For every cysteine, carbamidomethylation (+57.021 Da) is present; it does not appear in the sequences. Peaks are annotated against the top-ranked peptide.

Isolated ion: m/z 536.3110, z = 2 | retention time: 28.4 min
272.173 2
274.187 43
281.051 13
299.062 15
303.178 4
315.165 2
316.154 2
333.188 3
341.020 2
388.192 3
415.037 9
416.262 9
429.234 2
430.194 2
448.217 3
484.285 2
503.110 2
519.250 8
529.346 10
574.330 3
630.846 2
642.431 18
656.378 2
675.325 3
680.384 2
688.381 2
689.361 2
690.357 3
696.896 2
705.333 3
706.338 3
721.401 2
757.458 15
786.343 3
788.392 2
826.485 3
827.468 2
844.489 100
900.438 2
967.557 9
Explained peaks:
mz,ion
303.178,y2
315.165,b3
416.262,y3
429.234,internal ISDL
430.194,b4
529.346,y4
642.431,y5
757.458,y6
826.485,y7-H2O
827.468,y7-NH3
844.489,y7
ID: NISDLLLQR
Confidence: high, 99%
Next best: none
Modifications: none | Elemental formula: C46H82N14O15 | Calculated mass: 1070.6084 Da | Mass error: -0.9 ppm | Intensity explained: 52% | Bonds covered: 6 of 8 | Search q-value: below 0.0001 | Stretches of unproven order: N1-I2, Q8-R9
Probable co-eluting peptide: AHYDLEGLWADASR [z=3] - y3 333.188, y4 448.217, y5 519.250, y6 705.333, b7 786.343

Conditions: Source species: Myxococcus xanthus DK 1622. Experimental condition: strain: DK1622 background; material: cells. The protease here was trypsin. Instrument used: Orbitrap Exploris 480. Fragmentation used: HCD.